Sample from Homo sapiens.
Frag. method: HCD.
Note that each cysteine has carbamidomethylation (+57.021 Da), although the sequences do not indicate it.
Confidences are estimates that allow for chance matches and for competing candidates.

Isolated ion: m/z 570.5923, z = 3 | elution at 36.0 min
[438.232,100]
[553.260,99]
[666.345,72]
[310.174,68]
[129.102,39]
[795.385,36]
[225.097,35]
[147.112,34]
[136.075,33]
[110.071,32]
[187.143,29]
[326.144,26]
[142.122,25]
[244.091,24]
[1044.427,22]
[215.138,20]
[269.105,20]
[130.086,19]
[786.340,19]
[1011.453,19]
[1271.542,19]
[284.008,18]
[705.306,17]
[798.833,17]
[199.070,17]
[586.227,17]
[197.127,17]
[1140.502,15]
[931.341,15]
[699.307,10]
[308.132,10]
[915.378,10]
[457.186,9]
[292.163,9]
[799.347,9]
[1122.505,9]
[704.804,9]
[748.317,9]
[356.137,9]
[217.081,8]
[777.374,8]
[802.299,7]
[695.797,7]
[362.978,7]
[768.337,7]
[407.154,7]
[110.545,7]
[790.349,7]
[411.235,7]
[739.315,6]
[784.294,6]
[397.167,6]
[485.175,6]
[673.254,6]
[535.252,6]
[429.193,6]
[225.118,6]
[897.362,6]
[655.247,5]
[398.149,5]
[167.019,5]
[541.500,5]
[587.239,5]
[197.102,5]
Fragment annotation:
m/z 147.112: y1 +K
m/z 310.174: y2 +Y
m/z 438.232: y4 +GA
m/z 553.260: y5 +N[Deamidated]
m/z 666.345: y6 +L
m/z 795.385: y7 +E
m/z 1011.453: y9 +SE
m/z 1140.502: y10 +E
m/z 1271.542: y11 +M
m/z 704.804: y12^2+ +H
m/z 748.317: y13^2+ +S
m/z 798.833: y14^2+ +T
m/z 215.138: b2 +IT
m/z 699.307: b6
m/z 786.340: b7 +S
m/z 915.378: b8 +E
m/z 1044.427: b9 +E
m/z 129.102: y1-H2O
m/z 130.086: y1-NH3
m/z 292.163: y2-H2O
m/z 777.374: y7-H2O
m/z 695.797: y12-H2O^2+
m/z 739.315: y13-H2O^2+
m/z 197.127: b2-H2O
m/z 768.337: b7-H2O
m/z 897.362: b8-H2O
m/z 187.143: a2
m/z 197.102: internal SH-CO
m/z 199.070: internal ES-H2O
m/z 217.081: internal ES
m/z 225.097: internal SH
m/z 244.091: internal N[Deamidated]GA
m/z 269.105: internal HM
m/z 308.132: internal TSH-H2O
m/z 326.144: internal TSH
m/z 356.137: internal SHM
m/z 398.149: internal HME
m/z 407.154: internal N[Deamidated]GAY
m/z 457.186: internal TSHM
m/z 485.175: internal SHME
m/z 110.071: imm. H
m/z 136.075: imm. Y
Match: ITSHMESEELN[Deamidated]GAYK
Match confidence: 99%
Formula: C72H112N18O28S
Calculated mass: 1708.7614 Da
Precursor error: -3.7 ppm
Bonds covered: 13 of 14
Protein match: Osteopontin (SPP1, P10451)
Location: 189-203
Organism: Homo sapiens
Order taken from the database: G12-A13